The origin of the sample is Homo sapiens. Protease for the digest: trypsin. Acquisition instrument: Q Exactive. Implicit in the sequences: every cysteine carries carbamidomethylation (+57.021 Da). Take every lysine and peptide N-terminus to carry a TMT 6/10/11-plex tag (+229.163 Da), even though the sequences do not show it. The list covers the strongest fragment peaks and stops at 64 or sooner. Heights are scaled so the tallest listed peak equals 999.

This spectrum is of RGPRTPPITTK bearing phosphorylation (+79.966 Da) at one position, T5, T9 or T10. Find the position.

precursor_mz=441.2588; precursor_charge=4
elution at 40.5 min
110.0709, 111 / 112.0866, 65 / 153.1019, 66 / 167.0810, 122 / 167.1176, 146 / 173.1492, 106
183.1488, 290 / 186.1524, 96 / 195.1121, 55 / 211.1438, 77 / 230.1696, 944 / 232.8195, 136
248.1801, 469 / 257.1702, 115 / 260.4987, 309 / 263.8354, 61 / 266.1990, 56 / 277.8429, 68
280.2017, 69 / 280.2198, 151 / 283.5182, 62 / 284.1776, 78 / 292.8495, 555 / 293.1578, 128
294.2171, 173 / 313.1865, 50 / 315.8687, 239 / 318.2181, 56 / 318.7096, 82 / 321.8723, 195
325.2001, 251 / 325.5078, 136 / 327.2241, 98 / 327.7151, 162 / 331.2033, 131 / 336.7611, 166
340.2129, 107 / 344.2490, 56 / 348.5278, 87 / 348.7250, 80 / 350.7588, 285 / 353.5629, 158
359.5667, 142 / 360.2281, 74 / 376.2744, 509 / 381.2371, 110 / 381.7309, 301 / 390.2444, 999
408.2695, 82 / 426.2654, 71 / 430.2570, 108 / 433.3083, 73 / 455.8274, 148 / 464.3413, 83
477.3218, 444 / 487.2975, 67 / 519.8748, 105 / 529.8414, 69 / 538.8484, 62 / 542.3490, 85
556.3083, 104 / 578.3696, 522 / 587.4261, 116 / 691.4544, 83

Ion evidence (b5+++ at 293.1578, b6+++ at 325.5078 and y3 at 578.3696) fits T5, not T9. T5 fits b6+++ at 325.5078, y2 at 477.3218 and y3 at 578.3696; the alternative, T10, fails to. So it is T5: RGPRT(ph)PPITTK.

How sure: 0.99
What each peak is: Imm-R-NH3 (112.0866), cleaved tag (230.1696), b4+++ (232.8195), b5+++ (293.1578), b6+++ (325.5078), b4-NH3++ (340.2129), b4++ (348.7250), y1 (376.2744), b5-H3PO4++ (390.2444), b2-NH3 (426.2654), y2 (477.3218), b7-H3PO4++ (487.2975), y3 (578.3696), y4 (691.4544)